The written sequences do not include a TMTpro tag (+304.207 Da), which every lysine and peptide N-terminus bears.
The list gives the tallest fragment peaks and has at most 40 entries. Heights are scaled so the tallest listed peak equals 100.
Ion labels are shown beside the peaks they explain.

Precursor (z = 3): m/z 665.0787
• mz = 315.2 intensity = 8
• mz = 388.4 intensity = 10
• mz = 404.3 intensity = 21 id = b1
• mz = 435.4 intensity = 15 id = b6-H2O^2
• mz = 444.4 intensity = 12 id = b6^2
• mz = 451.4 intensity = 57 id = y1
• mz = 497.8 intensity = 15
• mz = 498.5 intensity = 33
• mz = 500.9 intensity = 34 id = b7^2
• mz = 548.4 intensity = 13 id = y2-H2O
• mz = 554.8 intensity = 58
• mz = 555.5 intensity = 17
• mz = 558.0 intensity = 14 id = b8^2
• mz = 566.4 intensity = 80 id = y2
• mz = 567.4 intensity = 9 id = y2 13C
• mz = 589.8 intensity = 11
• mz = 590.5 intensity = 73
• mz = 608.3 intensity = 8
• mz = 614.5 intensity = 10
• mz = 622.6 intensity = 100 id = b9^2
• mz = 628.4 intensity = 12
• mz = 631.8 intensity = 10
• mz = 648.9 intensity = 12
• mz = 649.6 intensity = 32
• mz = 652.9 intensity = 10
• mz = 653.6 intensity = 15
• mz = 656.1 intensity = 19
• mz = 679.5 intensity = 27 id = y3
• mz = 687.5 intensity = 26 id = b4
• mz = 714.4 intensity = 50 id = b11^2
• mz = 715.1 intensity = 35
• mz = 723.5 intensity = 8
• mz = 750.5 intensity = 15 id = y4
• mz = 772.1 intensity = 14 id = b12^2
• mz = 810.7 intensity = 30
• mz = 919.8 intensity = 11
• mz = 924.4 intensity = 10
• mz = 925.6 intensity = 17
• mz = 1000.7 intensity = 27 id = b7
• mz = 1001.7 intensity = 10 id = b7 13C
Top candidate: VLAVSLINEALDK 99%
Calculated mass: 1992.2116 Da | Intensity explained: 53% | Bonds covered: 9 of 12 | Protein: Ras GTPase-activating-like protein IQGAP3 (IQGAP3, Q86VI3) | Location: 525-537 | Species: Homo sapiens | Precursor neutral mass: 1992.214 Da | Residues the ladder does not order: L2-V4, S5-L6

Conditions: The sample originates from Homo sapiens. Enzyme: trypsin. The spectra come from Orbitrap Fusion Lumos, and fragmentation was by CID. Fragment tolerance: 0.5 m/z.